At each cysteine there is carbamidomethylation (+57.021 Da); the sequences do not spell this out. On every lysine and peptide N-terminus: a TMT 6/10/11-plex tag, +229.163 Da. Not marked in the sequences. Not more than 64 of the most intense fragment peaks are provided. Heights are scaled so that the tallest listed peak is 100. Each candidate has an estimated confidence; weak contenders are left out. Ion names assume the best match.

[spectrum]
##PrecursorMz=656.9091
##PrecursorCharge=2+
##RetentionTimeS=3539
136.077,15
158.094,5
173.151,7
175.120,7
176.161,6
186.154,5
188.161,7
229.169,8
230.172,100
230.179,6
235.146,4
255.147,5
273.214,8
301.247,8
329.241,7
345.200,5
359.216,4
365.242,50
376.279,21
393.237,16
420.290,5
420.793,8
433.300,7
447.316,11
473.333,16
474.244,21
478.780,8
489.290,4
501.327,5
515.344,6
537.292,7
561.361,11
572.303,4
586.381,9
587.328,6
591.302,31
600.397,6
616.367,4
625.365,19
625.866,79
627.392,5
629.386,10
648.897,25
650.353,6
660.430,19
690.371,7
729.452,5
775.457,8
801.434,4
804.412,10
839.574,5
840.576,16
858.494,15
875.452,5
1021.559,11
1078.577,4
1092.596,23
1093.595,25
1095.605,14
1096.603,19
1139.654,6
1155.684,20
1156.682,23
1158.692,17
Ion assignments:
230.172	whole tag
359.216	b1
376.279	y1
420.290	y5 2+
473.333	y2
474.244	b2
587.328	b3
839.574	y5
Sequences that fit: {"EDLPRPK": 0.90}
Modifications: only the fixed ones; Molecular formula: C53[13C]8H103N13[15N]2O16; Calculated monoisotopic mass: 1311.7916 Da; Precursor error: +9.1 ppm; Matched intensity: 21%; Backbone bonds with an ion: 5 of 6; Protein: RNA binding S1 domain protein (Dhaf_1388, B8G2C6); Residues: 622-628; Protein's organism: Desulfitobacterium hafniense; Precursor neutral mass: 1311.804 Da; Residues whose order the peaks leave open: P4-R5

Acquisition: The biological material was derived from Desulfitobacterium hafniense DCB-2. Recorded for this sample: strain: DCB-2; material: cells; extract: OFF-Gel peptide fraction; fraction: 07. The peptides come from proteins digested with trypsin. The instrument in this experiment was Orbitrap Fusion Lumos; ions were fragmented by HCD.